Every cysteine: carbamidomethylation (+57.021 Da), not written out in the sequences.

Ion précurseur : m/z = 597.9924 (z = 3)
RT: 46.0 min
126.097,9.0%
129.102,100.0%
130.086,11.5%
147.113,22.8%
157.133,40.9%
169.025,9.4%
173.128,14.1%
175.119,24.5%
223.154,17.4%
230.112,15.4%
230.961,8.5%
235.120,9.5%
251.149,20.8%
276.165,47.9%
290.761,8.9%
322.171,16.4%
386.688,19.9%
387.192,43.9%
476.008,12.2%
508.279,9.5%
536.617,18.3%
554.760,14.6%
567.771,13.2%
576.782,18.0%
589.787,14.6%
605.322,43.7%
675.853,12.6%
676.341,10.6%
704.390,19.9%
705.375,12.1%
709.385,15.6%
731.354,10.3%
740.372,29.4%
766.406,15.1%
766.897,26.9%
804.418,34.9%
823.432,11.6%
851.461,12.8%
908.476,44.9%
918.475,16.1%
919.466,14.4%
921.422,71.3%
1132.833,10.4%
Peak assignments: 175.119 y1 +R, 605.322 y5, 704.390 y6 +V, 851.461 y7 +F, 908.476 y8 +G, 675.853 y12^2+, 740.372 y13^2+ +E, 804.418 y14^2+ +K, 536.617 y14^3+, 157.133 a2
Assignment: AIKEAENKGFVSTIER, 0.99
Molecular formula: C78H130N22O26
Theoretical neutral mass: 1790.9527 Da
Mass error: +1.5 ppm
Intensity explained: 30%
Bonds covered: 8 of 15
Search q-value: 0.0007
From protein: Transcriptional regulator (BATR1942_12430, A0ABM5M010)
Location: 40-55
Taxon: Bacillus atrophaeus
Residues the ladder does not order: A1-I2, A5-K8, S12-E15

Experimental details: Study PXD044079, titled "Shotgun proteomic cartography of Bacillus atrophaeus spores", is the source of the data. This sample is of Bacillus atrophaeus ATCC 9372 origin. Experimental condition: strain: ATCC 9372; material: spores; extract: SDS-PAGE single band, trypsin digest. Enzyme used for proteolysis: trypsin. The instrument was Q Exactive HF.